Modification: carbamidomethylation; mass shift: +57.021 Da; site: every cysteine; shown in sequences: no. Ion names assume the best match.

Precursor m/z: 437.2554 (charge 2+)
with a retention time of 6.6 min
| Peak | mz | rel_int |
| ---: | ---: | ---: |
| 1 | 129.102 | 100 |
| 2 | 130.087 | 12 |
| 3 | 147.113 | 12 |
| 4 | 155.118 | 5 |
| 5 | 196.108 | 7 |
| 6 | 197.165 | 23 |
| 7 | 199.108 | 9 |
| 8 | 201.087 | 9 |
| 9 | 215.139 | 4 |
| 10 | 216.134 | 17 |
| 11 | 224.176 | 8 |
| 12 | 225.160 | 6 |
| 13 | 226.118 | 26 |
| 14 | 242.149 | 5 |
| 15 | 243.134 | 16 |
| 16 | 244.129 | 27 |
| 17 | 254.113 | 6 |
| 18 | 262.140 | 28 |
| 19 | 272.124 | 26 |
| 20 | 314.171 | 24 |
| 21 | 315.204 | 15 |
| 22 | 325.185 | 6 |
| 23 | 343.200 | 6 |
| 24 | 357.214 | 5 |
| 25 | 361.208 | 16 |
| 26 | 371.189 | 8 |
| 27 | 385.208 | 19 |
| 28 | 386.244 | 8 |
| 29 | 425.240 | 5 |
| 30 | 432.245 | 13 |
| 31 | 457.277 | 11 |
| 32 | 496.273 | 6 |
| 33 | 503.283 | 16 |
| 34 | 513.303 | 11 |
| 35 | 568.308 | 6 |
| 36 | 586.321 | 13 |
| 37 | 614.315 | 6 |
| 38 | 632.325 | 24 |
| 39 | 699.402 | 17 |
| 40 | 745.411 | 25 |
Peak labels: y1 +K = 147.113, y2 +S(+27.99) = 262.140, y3 +V = 361.208, y4 +A = 432.245, y5 +A = 503.283, y6 +E = 632.325, y7 +L = 745.411, b5 = 513.303, y1-H2O = 129.102, y1-NH3 = 130.087, y2-H2O = 244.129, y3-H2O = 343.200, y6-H2O = 614.315, b2-H2O = 224.176, b2-NH3 = 225.160, b4-NH3 = 425.240, b5-NH3 = 496.273, int(AAV) = 242.149, int(EAA-H2O) = 254.113, int(EAA) = 272.124, int(LEA) = 314.171, int(LEAA) = 385.208
Best match: KLEAAVS(+27.99)K
How sure: probable, 90%
PTMs: formylation on S7
Formula: C38H68N10O13
Error: -0.6 ppm
Explained intensity: 66%
Precursor neutral mass: 872.496 Da
Stretches of unproven order: none

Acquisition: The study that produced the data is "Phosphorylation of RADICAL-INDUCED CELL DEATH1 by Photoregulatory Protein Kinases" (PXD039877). Sample species: Arabidopsis thaliana. In vitro kinase assay with GST-RCD1 and GST-PPKs; SDS-PAGE, in-gel trypsin digestion, TiO2 phosphopeptide enrichment. The proteins underwent trypsin digestion. Peptides were fragmented with HCD and the spectra were recorded on Q Exactive HF.